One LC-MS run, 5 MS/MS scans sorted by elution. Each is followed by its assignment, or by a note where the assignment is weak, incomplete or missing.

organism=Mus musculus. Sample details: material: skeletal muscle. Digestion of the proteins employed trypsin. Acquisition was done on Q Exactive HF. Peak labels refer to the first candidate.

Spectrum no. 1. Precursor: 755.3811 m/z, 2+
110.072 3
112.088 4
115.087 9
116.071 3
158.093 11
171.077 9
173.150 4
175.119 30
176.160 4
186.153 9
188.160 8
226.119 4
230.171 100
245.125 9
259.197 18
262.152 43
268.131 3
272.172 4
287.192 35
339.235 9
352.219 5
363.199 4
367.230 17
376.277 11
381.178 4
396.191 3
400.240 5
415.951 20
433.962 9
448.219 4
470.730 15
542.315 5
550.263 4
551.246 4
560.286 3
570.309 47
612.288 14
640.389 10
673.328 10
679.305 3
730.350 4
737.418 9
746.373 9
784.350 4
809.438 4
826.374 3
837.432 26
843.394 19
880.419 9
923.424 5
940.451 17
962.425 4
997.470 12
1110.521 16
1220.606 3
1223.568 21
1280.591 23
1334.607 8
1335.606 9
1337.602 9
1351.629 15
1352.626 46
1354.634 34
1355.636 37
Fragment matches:
m/z 175.119: y1
m/z 262.152: y2
m/z 448.219: y4
m/z 673.328: y6
m/z 730.350: y7
m/z 843.394: y8
m/z 940.451: y9
m/z 470.730: y9++
m/z 997.470: y10
m/z 1110.521: y11
m/z 1223.568: y12
m/z 612.288: y12++
m/z 287.192: b1
m/z 400.240: b2
m/z 570.309: b4
m/z 837.432: b7
m/z 158.093: y1-NH3
m/z 245.125: y2-NH3
m/z 826.374: y8-NH3
m/z 923.424: y9-NH3
m/z 259.197: a1
m/z 542.315: a4
m/z 809.438: a7
m/z 746.373: prec-H2O++
m/z 171.077: int(P[Oxidation]G)
m/z 226.119: int(PQ)
m/z 268.131: int(P[Oxidation]GP)
m/z 381.178: int(P[Oxidation]P[Oxidation]GP)
m/z 396.191: int(P[Oxidation]GPQ)
m/z 550.263: int(PP[Oxidation]GPQG)
m/z 551.246: int(P[Oxidation]P[Oxidation]GPP[Oxidation]G)
m/z 112.088: imm R-NH3
m/z 230.171: cleaved tag
Top candidate: [TMT6plex]-GP[Oxidation]P[Oxidation]GPP[Oxidation]GPQGESR, good
PTMs: a TMT 6/10/11-plex tag on the N-terminus, oxidation on P2, oxidation on P3 and oxidation on P6; Molecular formula: C60[13C]4H101N18[15N]O23; Share of listed intensity explained: 60%; Protein's organism: Mus musculus; Precursor neutral mass: 1508.748 Da

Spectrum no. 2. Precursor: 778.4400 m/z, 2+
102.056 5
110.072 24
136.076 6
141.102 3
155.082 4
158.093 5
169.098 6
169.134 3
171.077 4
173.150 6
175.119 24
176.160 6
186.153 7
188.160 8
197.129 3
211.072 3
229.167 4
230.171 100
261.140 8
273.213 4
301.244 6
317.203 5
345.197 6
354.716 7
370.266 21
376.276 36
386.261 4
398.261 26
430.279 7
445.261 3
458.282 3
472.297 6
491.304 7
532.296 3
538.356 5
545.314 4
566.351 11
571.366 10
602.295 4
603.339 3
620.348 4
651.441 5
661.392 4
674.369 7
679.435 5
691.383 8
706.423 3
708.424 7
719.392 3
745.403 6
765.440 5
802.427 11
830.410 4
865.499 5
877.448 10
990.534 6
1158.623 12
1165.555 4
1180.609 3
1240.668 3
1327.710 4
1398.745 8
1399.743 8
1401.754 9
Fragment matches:
m/z 376.276: y1
m/z 491.304: y2
m/z 620.348: y3
m/z 691.383: y4
m/z 877.448: y6
m/z 990.534: y7
m/z 1158.623: y9
m/z 398.261: b2
m/z 566.351: b4
m/z 679.435: b5
m/z 865.499: b7
m/z 1180.609: b10
m/z 370.266: a2
m/z 538.356: a4
m/z 651.441: a5
m/z 102.056: imm E
m/z 230.171: cleaved tag
Top candidate: [TMT6plex]-PAPAIGEAEDK[TMT6plex], firm
PTMs: a TMT 6/10/11-plex tag on the N-terminus and a TMT 6/10/11-plex tag on K11; Molecular formula: C63[13C]8H116N14[15N]2O22; Share of listed intensity explained: 49%; Precursor neutral mass: 1554.865 Da

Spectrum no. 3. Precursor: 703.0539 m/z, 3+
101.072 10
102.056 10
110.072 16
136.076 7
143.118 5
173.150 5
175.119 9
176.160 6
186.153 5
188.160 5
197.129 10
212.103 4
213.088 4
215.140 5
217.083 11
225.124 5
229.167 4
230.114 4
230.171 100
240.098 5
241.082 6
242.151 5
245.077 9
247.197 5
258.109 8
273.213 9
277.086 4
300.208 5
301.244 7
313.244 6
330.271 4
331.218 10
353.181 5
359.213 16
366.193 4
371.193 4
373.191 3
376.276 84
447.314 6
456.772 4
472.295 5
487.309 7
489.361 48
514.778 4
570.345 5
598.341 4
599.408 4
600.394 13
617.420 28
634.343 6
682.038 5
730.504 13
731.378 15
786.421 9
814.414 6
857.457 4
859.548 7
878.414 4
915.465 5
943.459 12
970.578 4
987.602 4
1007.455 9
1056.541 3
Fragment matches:
m/z 376.276: y1
m/z 489.361: y2
m/z 617.420: y3
m/z 730.504: y4
m/z 859.548: y5
m/z 987.602: y6
m/z 245.077: b2
m/z 731.378: b4
m/z 366.193: b4++
m/z 878.414: b5
m/z 1007.455: b6
m/z 599.408: y3-H2O
m/z 600.394: y3-NH3
m/z 970.578: y6-NH3
m/z 814.414: b5-CH4SO
m/z 943.459: b6-CH4SO
m/z 1056.541: b7-CH4SO
m/z 217.083: a2
m/z 353.181: int(ELQ-H2O)
m/z 371.193: int(ELQ)
m/z 634.343: int(EK[TMT6plex]M[Oxidation])
m/z 101.072: imm Q
m/z 102.056: imm E
m/z 230.171: cleaved tag
Top candidate: DEEK[TMT6plex]M[Oxidation]ELQEIQLK[TMT6plex], tentative; DEEK[TMT6plex]M[Oxidation]EIQEIQLK[TMT6plex], tentative
Precursor neutral mass: 2106.140 Da

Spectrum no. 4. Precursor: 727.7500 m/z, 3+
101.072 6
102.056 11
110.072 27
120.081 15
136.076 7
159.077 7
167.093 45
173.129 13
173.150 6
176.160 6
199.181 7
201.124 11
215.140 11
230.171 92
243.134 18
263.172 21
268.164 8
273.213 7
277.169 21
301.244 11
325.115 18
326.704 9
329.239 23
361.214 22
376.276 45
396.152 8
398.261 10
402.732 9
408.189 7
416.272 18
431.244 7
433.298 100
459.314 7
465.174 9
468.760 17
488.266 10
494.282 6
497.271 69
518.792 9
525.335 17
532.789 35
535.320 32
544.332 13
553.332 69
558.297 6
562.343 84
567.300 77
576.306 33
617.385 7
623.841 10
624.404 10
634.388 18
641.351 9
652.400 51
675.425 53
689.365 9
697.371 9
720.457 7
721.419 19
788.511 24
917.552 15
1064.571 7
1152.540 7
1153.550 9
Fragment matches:
m/z 376.276: y1
m/z 433.298: y2
m/z 562.343: y3
m/z 675.425: y4
m/z 788.511: y5
m/z 917.552: y6
m/z 329.239: b1
m/z 416.272: b2
m/z 553.332: b3
m/z 277.169: b3++
m/z 652.400: b4
m/z 326.704: b4++
m/z 721.419: b5
m/z 361.214: b5++
m/z 468.760: b8++
m/z 497.271: b9++
m/z 1064.571: b10
m/z 532.789: b10++
m/z 576.306: b11++
m/z 697.371: b13++
m/z 544.332: y3-H2O
m/z 398.261: b2-H2O
m/z 535.320: b3-H2O
m/z 268.164: b3-H2O++
m/z 634.388: b4-H2O
m/z 402.732: b6-H2O++
m/z 431.244: b7-H2O++
m/z 488.266: b9-H2O++
m/z 567.300: b11-H2O++
m/z 623.841: b12-H2O++
m/z 301.244: a1
m/z 525.335: a3
m/z 624.404: a4
m/z 159.077: int(TG)
m/z 173.129: int(SL-CO)
m/z 201.124: int(SL)
m/z 215.140: int(LE-CO)
m/z 243.134: int(LE)
m/z 102.056: imm E
m/z 110.072: imm H
m/z 230.171: cleaved tag
Top candidate: [TMT6plex]-VSHVS[Dehydrated]TGGGASLELLEGK[TMT6plex], good
PTMs: a TMT 6/10/11-plex tag on the N-terminus, dehydration on S5 and a TMT 6/10/11-plex tag on K18; Molecular formula: C90[13C]8H163N23[15N]2O30; Share of listed intensity explained: 83%; Precursor neutral mass: 2180.228 Da

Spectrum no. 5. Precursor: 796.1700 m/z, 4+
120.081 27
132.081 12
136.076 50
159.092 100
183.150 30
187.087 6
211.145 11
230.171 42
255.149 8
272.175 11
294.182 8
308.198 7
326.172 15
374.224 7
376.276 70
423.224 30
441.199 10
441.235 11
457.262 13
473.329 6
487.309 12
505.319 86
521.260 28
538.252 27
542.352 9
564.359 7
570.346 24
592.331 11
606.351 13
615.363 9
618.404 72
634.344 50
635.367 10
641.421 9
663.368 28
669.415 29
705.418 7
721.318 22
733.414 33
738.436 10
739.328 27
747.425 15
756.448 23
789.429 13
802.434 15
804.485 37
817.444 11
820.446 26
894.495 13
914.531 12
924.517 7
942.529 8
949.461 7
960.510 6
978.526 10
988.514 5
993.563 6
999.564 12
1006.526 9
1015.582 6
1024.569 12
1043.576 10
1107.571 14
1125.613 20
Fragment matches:
m/z 376.276: y1
m/z 505.319: y2
m/z 618.404: y3
m/z 804.485: y4
m/z 1024.569: y6
m/z 1125.613: y7
m/z 374.224: b2
m/z 521.260: b3
m/z 634.344: b4
m/z 733.414: b5
m/z 820.446: b6
m/z 1006.526: b7
m/z 1107.571: b8
m/z 487.309: y2-H2O
m/z 457.262: b3-CH4SO
m/z 570.346: b4-CH4SO
m/z 669.415: b5-CH4SO
m/z 756.448: b6-CH4SO
m/z 802.434: b6-H2O
m/z 942.529: b7-CH4SO
m/z 988.514: b7-H2O
m/z 1043.576: b8-CH4SO
m/z 606.351: a4
m/z 705.418: a5
m/z 978.526: a7
m/z 183.150: int(PL-CO)
m/z 211.145: int(PL)
m/z 308.198: int(PPL)
m/z 326.172: int(PLD)
m/z 423.224: int(PPLD)
m/z 441.199: int(PLDN[Deamidated])
m/z 538.252: int(PPLDN[Deamidated])
m/z 136.076: imm Y
m/z 159.092: imm W
m/z 230.171: cleaved tag
Top candidate: [TMT6plex]-GSM[Oxidation]LVSWTPPLDN[Deamidated]GGSPITGYWLEK[TMT6plex] picked at isotope +1, good
PTMs: a TMT 6/10/11-plex tag on the N-terminus, oxidation on M3, deamidation on N13 and a TMT 6/10/11-plex tag on K25; Molecular formula: C140[13C]8H224N30[15N]2O43S; Share of listed intensity explained: 74%; Protein's organism: Mus musculus; Precursor neutral mass: 3180.651 Da (M+1 peak)